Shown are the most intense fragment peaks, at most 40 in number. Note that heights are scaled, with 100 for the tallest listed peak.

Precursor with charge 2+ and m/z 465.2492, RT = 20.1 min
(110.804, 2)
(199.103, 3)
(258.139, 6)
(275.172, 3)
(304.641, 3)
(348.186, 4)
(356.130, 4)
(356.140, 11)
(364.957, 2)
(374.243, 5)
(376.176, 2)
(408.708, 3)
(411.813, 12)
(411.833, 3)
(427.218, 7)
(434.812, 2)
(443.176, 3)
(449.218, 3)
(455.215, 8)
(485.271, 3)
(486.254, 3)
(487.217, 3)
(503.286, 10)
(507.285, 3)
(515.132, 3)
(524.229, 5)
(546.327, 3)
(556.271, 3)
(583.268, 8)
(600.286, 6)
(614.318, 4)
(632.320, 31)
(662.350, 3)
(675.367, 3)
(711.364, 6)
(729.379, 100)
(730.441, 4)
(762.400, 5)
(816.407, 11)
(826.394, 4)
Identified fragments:
mz,ion
275.172,y2 +QK
374.243,y3 +V
503.286,y4 +E
632.320,y5 +E
729.379,y6 +P
816.407,y7 +S
408.708,y7^2
427.218,b4
556.271,b5 +E
485.271,y4-18
486.254,y4-17
614.318,y5-18
711.364,y6-18
443.176,int(SPEE)
455.215,int(PEEV)
Ranked matches:
#1 LSPEEVQK [confident]
Modified residues: none
Molecular formula: C40H68N10O15
Calculated monoisotopic mass: 928.4866 Da
Precursor mass error: -2.9 ppm
Bonds covered: 6 of 7
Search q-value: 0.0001
Neutral mass: 928.484 Da
Order not fixed by the main ion series: Q7-K8

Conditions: The sample was taken from Homo sapiens. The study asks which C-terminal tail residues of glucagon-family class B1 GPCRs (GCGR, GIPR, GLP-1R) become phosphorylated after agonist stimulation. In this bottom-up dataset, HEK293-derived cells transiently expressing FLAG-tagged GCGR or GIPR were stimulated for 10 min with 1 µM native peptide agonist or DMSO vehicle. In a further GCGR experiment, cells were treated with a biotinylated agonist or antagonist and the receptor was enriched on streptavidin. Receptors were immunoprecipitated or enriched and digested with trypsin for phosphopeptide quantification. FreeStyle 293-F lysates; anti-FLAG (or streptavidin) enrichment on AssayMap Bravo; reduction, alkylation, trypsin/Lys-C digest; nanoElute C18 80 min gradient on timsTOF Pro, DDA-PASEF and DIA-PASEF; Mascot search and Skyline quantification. Sample details: strain: FreeStyle 293-F; material: cells; treatment: vehicle (DMSO); time: 10 min. The sample was digested using trypsin.